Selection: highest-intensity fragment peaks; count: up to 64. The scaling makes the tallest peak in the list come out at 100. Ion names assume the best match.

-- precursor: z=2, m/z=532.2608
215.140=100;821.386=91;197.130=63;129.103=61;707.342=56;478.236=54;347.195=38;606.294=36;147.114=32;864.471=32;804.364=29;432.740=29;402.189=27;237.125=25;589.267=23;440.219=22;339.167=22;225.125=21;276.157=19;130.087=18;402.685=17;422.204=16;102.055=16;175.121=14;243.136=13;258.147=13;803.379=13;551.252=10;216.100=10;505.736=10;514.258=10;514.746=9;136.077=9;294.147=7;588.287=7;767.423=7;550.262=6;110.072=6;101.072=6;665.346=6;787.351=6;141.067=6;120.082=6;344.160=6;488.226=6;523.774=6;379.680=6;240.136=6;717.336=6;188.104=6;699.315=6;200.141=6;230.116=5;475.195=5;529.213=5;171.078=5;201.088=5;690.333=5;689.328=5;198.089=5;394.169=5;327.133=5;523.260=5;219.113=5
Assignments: [(215.140, "a2+"), (821.386, "y7+"), (129.103, "y1-H2O+"), (707.342, "y6+"), (478.236, "y4+"), (347.195, "y3+"), (606.294, "y5+"), (147.114, "y1+"), (804.364, "y7-NH3+"), (402.189, "y7-H2O++"), (589.267, "y5-NH3+"), (440.219, "b4-H2O+"), (339.167, "b3-H2O+"), (225.125, "b2-H2O+"), (276.157, "y2+"), (130.087, "y1-NH3+"), (402.685, "y7-NH3++"), (102.055, "a1+"), (243.136, "b2+"), (258.147, "y2-H2O+"), (803.379, "y7-H2O+"), (216.100, "internal-NT"), (588.287, "y5-H2O+"), (101.072, "immonium Q"), (344.160, "internal-NTQ"), (188.104, "internal-NT-CO"), (699.315, "b6-H2O+"), (230.116, "internal-TQ"), (201.088, "internal-AE"), (689.328, "y6-H2O+"), (198.089, "internal-NT-H2O"), (523.260, "precursor-H2O++")]
Peptide: ELNTQMAEK
Match confidence: almost certain, 99%
Molecular formula: C43H74N12O17S | Theoretical neutral mass: 1062.5016 Da | Precursor mass error: +5.2 ppm | Intensity explained: 69% | Bond coverage: 7 of 8 | Protein match: ATP-dependent Clp protease ATP-binding subunit ClpA (clpA, A0A4P6HKV8) | Protein positions: 666-674 | Observed mass: 1062.507 Da

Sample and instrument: Experimental condition: material: cells; genotype: wild type; treatment: electron donor: methanol; dose: 20 mM; medium: sulfate basal medium with cobalt and vitamin B12; time: mid-exponential phase. Proteins were digested with trypsin. The peptide ions were fragmented by HCD; the mass spectrometer was Orbitrap Exploris 480.